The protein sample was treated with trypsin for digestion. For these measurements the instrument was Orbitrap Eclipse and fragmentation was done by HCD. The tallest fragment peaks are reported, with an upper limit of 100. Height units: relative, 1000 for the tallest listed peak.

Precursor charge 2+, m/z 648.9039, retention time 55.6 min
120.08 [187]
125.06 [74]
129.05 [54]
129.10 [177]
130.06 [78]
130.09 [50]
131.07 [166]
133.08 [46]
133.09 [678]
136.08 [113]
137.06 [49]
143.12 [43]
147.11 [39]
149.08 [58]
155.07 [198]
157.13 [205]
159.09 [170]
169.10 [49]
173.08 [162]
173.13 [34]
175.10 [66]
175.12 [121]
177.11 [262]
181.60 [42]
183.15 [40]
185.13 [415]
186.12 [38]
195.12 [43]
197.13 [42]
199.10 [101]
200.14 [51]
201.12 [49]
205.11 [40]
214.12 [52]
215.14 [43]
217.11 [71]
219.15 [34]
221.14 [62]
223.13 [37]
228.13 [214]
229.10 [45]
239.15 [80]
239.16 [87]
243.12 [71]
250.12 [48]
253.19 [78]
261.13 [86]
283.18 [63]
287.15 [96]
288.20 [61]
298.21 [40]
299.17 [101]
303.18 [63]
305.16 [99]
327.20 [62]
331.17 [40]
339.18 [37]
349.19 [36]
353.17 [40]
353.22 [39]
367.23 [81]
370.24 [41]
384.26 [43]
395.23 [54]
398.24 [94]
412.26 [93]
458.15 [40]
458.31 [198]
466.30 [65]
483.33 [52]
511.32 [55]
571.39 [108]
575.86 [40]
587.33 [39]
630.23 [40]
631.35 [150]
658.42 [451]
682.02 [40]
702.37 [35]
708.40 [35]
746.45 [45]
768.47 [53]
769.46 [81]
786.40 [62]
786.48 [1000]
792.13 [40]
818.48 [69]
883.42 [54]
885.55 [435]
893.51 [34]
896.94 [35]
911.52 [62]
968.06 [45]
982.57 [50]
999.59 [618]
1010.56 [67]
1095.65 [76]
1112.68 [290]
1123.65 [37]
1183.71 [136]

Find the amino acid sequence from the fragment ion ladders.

For the precursor at m/z 648.9039 in charge state 2+, the neutral mass is 1295.793 Da.

y ions: C-terminus first, starting mass water plus a proton (19.018):
y1 175.12: +156.10 = R
y2 288.20: +113.08 = L/I
y4 458.31: +170.11 = a mass that would fit A + V, or G + L/I
y5 571.39: +113.08 = L/I
y6 658.42: +87.03 = S
y7 786.48: +128.06 = Q
y8 885.55: +99.07 = V
y9 999.59: +114.04 = N
y10 1112.68: +113.09 = L/I
y11 1183.71: +71.03 = A
From the last y ion to the whole peptide (MH+): 113.09 = L/I

b ladder, read from the N-terminal end, beginning with a proton (1.007):
b2 185.13: +184.12 = a mass that would fit A + L/I
b3 298.21: +113.08 = L/I
b4 412.26: +114.05 = N
b5 511.32: +99.06 = V

So far the sequence reads LALNVQSL[gap 170.11]LR, with masses in place of the unread parts. L = Leu or Ile.

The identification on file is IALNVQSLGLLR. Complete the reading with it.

170.11: GL, 170.106 by calculation
Total: 1295.793 Da calculated, 1295.793 Da from the precursor.

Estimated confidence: secure
Fragment ions: y1 at 175.12; y2 at 288.20; y4 at 458.31; y5 at 571.39; y6 at 658.42; y7 at 786.48; y8 at 885.55; y9 at 999.59; y10 at 1112.68; y11 at 1183.71; b2 at 185.13; b3 at 298.21; b4 at 412.26; b5 at 511.32; y3-17 at 384.26; y7-18 at 768.47; y7-17 at 769.46; y9-17 at 982.57; y10-17 at 1095.65; b4-17 at 395.23; b7-18 at 708.40; a2 at 157.13; a5 at 483.33; int. SL-28 at 173.13; int. NV-28 at 186.12; int. LN-28 at 200.14; int. SL at 201.12; int. NV at 214.12; int. LN at 228.13; int. ALN at 299.17; int. LNV at 327.20; int. ALNV at 398.24